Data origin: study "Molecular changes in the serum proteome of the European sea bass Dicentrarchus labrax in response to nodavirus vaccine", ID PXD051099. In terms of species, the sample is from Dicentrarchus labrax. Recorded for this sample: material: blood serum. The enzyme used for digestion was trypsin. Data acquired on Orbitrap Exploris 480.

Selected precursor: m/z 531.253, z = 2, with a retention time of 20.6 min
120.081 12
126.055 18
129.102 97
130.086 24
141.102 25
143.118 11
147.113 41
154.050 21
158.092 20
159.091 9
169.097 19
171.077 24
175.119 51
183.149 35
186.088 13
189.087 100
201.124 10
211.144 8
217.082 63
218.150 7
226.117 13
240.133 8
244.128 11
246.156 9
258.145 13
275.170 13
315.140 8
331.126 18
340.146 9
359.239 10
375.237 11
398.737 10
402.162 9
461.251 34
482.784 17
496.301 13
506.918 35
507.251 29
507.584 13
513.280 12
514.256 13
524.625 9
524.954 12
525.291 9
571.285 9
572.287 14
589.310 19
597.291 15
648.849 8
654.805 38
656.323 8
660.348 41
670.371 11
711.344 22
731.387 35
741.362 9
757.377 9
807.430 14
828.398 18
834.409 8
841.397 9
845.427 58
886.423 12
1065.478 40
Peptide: SENAAQWQK
Match probability: 0.99
Mods: none | Monoisotopic mass: 1060.4938 Da | Cleavages seen: 7 of 8 | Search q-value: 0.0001 | Protein match: Zgc:152830 (zgc:152830, A0A8C4IL49) | Position in protein: 403-411 | Protein's organism: Dicentrarchus labrax | Order not shown by the fragments: S1-E2
Peak identities:
129.102,y1-H2O
130.086,y1-NH3
147.113,y1
159.091,imm(W)
189.087,a2
217.082,b2
258.145,y2-NH3
275.170,y2
331.126,b3
402.162,b4
461.251,y3
572.287,y4-NH3
589.310,y4
660.348,y5
731.387,y6
828.398,y7-NH3
845.427,y7